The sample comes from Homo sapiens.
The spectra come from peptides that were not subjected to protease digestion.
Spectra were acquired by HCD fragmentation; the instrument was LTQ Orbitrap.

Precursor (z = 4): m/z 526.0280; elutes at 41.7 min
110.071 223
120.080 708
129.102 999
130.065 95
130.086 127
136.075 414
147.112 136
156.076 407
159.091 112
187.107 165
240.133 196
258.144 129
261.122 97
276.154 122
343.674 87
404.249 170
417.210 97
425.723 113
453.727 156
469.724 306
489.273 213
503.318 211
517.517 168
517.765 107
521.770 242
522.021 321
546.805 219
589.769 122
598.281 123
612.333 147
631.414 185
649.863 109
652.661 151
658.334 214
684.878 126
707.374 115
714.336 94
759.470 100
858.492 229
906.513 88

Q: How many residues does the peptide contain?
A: 16 residues in total.

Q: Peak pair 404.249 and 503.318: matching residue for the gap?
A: That is a gap of 99.069, so it matches valine (V) (residue mass 99.068).

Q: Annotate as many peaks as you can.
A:
y1+ +K	147.112
y2+ +E	276.154
y3+ +K	404.249
y4+ +V	503.318
y5+ +K	631.414
y6+ +Q	759.470
y10++	612.333
y15+++	658.334
b9++	598.281
y1-H2O+	129.102
y1-NH3+	130.086
y2-H2O+	258.144
b5-NH3+	714.336
b9-NH3++	589.769
precursor-NH3++++	521.770
Imm-F	120.080
Imm-W	159.091
precursor-NH3++++ isotope	522.021

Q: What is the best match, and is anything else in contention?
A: KMREWFSETFQKVKEK
Confidence: firm

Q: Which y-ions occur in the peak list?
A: y1, y2, y3, y4, y5, y6, y10 and y15.